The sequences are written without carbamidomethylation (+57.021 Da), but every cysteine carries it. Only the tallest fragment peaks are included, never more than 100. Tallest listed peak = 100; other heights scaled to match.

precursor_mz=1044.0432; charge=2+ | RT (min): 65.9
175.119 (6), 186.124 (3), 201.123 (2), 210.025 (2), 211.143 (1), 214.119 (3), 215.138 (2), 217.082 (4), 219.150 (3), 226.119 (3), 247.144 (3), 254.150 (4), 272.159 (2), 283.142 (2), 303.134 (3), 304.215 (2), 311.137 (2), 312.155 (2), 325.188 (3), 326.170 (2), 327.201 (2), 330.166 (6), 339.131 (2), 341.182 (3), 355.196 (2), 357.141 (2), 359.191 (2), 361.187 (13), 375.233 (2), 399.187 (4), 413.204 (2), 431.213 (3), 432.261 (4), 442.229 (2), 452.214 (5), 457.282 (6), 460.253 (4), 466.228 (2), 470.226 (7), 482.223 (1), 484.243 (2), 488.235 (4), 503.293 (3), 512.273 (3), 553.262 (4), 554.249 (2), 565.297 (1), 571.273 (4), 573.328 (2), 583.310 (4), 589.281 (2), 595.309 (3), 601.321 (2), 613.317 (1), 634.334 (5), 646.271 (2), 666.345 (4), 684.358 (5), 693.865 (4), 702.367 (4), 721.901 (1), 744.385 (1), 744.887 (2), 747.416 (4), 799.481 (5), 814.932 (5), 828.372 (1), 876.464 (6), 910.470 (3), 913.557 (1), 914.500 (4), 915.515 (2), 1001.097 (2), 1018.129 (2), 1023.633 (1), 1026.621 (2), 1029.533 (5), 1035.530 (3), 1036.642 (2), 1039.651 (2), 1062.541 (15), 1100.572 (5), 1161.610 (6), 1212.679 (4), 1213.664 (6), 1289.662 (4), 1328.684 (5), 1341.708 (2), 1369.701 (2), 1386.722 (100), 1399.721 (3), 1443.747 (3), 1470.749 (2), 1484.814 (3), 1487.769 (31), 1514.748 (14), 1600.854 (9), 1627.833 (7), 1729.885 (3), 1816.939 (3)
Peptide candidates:
1. FVNVLN[+0.9840]ADLAN[+0.9840]DLGNLLNR [high, 99%]
Modified residues: deamidation on N6 and deamidation on N11; Explained intensity: 19%; Bond coverage: 12 of 18; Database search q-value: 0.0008; Source protein: Methionine--tRNA ligase (metG, Q55729)
Fragment annotation: 175.119 (y1), 219.150 (a2), 247.144 (b2), 361.187 (b3), 432.261 (a4), 460.253 (b4), 799.481 (y7), 914.500 (y8), 1029.533 (y9), 1035.530 (parent-NH3^2), 1100.572 (y10), 1213.664 (y11), 1328.684 (y12), 1399.721 (y13), 1514.748 (y14), 1627.833 (y15)

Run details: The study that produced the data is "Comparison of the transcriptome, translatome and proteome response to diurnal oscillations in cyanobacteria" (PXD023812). Taxon: Synechocystis sp. PCC 6803 substr. GT-I. Sample conditions: strain: PCC 6803 substrain GT-I; material: cells; medium: BG-11; setting: turbidostat photobioreactor, artificial day-night light regime, 7% CO2. The enzyme used for digestion was trypsin. The instrument in this experiment was Q Exactive HF; ions were fragmented by HCD.